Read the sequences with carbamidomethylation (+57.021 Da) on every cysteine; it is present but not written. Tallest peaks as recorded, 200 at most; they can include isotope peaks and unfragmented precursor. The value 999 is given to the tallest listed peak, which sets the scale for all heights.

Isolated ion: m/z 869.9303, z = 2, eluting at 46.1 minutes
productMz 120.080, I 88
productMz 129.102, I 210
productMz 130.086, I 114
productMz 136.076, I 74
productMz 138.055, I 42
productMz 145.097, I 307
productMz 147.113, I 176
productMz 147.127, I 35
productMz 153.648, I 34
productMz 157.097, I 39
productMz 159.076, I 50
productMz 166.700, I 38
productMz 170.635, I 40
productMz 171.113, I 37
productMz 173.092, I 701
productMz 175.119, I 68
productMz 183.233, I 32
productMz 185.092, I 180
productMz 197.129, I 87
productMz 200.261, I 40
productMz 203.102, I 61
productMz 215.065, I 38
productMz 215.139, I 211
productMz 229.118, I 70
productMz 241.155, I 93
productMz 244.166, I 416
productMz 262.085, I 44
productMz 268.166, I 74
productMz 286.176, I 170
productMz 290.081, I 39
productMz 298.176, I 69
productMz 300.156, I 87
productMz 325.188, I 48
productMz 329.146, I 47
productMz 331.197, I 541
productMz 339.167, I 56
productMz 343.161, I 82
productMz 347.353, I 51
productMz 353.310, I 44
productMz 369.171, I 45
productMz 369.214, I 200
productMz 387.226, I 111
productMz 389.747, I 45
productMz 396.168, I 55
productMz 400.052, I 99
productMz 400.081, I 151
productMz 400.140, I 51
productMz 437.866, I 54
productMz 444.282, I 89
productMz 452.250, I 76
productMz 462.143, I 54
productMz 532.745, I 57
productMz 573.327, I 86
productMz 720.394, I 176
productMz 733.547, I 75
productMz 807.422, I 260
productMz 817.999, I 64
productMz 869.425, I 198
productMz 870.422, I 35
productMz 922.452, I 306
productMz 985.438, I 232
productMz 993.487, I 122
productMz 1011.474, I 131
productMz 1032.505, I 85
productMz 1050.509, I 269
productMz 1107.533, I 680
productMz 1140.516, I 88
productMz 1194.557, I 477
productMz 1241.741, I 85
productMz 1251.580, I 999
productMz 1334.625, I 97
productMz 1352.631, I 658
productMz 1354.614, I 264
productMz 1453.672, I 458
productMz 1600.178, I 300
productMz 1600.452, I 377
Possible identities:
1. TALTTGSGGADSFEISPK: 0.99
Mods: none; Chemical formula: C74H119N19O29; Monoisotopic mass: 1737.8421 Da; Matched intensity: 70%; Neutral mass: 1737.846 Da; Residues the ladder does not order: T1-A2
Peak annotations:
| m/z | ion |
|---|---|
| 120.08 | Imm-F |
| 129.10 | y_1-H2O+ |
| 130.09 | y_1-NH3+ |
| 145.10 | a_2+ |
| 147.11 | y_1+ |
| 157.10 | int(SP-CO) |
| 159.08 | int(TG) |
| 173.09 | b_2+ |
| 185.09 | int(SP) |
| 197.13 | int(LT-H2O) |
| 203.10 | int(TT) |
| 215.14 | int(LT) |
| 244.17 | y_2+ |
| 268.17 | b_3-H2O+ |
| 286.18 | b_3+ |
| 298.18 | int(ISP) |
| 331.20 | y_3+ |
| 369.21 | b_4-H2O+ |
| 387.23 | b_4+ |
| 444.28 | y_4+ |
| 573.33 | y_5+ |
| 720.39 | y_6+ |
| 807.42 | y_7+ |
| 922.45 | y_8+ |
| 993.49 | y_9+ |
| 1032.51 | y_10-H2O+ |
| 1050.51 | y_10+ |
| 1107.53 | y_11+ |
| 1194.56 | y_12+ |
| 1251.58 | y_13+ |
| 1334.63 | y_14-H2O+ |
| 1352.63 | y_14+ |
| 1453.67 | y_15+ |

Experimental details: Sample source (organism): Schistosoma mansoni. Conditions of this sample: material: esophageal fragment; time: adult, 45 days after mouse infection. The digesting enzyme was trypsin.